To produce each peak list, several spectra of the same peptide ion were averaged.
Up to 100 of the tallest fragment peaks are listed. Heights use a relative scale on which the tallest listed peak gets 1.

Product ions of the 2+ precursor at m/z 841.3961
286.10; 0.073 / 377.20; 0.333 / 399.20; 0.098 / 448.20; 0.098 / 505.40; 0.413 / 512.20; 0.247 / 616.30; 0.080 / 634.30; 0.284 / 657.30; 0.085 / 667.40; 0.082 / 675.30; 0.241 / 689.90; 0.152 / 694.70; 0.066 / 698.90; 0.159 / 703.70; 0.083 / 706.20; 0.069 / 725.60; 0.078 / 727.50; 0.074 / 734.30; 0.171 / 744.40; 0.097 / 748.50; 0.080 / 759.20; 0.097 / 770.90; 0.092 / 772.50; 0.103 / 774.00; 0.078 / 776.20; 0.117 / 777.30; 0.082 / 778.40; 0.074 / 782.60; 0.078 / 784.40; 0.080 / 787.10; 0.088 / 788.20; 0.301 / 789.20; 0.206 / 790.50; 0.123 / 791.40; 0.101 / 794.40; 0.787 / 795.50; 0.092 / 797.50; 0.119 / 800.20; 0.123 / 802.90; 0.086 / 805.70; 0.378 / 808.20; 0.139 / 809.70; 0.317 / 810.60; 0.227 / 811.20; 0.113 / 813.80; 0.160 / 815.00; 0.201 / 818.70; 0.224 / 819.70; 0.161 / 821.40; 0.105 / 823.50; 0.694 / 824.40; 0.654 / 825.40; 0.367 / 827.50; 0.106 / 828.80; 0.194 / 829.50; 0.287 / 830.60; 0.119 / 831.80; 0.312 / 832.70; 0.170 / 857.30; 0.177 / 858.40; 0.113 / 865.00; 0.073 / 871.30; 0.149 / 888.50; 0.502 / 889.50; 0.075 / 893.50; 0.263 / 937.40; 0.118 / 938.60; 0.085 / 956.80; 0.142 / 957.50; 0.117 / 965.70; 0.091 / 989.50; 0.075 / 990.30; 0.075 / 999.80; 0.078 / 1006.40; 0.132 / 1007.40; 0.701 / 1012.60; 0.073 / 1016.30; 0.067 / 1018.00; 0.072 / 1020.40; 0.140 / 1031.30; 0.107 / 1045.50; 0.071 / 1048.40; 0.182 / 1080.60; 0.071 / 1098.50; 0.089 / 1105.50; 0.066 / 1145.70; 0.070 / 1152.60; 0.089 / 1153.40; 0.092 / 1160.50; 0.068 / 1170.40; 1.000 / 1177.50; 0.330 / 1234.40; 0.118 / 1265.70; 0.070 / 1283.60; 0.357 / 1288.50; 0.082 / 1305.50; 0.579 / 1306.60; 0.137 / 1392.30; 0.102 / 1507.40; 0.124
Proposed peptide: DVALLYNVC(+57.02)EGASDR (99%)
Modifications: carbamidomethylation on C9; Cleavages seen: 11 of 14; Protein match: DNA mismatch repair protein msh2 (msh2, O74773)
Peak assignments: 377.20 (y3 +SDR); 448.20 (y4 +A); 505.40 (y5 +G); 634.30 (y6 +E); 794.40 (y7 +C(+57.02)); 893.50 (y8 +V); 1007.40 (y9 +N); 1170.40 (y10 +Y); 1283.60 (y11 +L); 698.90 (y12^2 +L); 734.30 (y13^2 +A); 286.10 (b3 +DVA); 399.20 (b4 +L); 512.20 (b5 +L); 675.30 (b6 +Y); 888.50 (b8 +NV); 1048.40 (b9 +C(+57.02)); 1177.50 (b10 +E); 1234.40 (b11 +G); 1305.50 (b12 +A); 616.30 (y6-H2O); 989.50 (y9-H2O); 990.30 (y9-NH3); 1265.70 (y11-H2O); 657.30 (b6-H2O); 1160.50 (b10-NH3); 1288.50 (b12-NH3); 795.50 (y7 M+1); 889.50 (b8 M+1); 1306.60 (b12 M+1)

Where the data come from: The sample comes from Schizosaccharomyces pombe. The data were collected using CID fragmentation. Expect fragment mass errors of up to 0.5 m/z.